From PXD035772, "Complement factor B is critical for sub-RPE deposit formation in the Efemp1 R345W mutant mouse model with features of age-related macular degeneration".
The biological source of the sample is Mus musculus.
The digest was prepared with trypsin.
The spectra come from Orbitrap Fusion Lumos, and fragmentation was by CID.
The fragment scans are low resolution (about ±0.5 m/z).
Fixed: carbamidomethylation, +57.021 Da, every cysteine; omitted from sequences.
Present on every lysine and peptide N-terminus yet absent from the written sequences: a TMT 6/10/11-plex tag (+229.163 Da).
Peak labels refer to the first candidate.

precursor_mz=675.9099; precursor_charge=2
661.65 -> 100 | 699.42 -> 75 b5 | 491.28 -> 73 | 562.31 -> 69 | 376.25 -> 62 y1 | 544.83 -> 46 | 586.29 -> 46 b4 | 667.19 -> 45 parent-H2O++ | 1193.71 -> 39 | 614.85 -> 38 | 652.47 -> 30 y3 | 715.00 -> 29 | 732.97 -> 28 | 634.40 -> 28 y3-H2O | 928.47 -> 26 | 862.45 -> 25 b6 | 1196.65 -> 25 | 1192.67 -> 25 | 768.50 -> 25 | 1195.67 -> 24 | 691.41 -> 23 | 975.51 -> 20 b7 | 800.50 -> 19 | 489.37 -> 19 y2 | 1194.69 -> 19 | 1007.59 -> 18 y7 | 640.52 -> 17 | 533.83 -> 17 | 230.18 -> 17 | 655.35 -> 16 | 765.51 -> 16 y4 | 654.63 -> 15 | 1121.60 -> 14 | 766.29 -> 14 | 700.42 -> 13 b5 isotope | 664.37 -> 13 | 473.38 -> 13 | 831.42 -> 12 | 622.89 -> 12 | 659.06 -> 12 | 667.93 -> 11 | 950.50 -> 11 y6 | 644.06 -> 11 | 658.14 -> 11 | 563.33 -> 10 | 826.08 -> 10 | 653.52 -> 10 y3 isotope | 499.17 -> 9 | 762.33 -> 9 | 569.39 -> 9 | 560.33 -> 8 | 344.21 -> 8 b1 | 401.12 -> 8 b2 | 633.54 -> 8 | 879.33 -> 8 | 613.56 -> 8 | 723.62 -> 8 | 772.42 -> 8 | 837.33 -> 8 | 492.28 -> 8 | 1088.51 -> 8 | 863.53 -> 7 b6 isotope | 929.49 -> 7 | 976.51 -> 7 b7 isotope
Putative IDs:
- NGGQLYIK (almost certain, 99%)
Mods: only the fixed ones | Formula: C56[13C]8H105N13[15N]2O16 | Calculated monoisotopic mass: 1349.8073 Da | Error: -1.5 ppm | Matched intensity: 32% | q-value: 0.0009 | Source protein: BBSome complex member BBS2 (Bbs2, Q9CWF6) | Protein positions: 540-547 | Organism: Mus musculus | Measured neutral mass: 1349.805 Da | Order not fixed by the main ion series: G3-Q4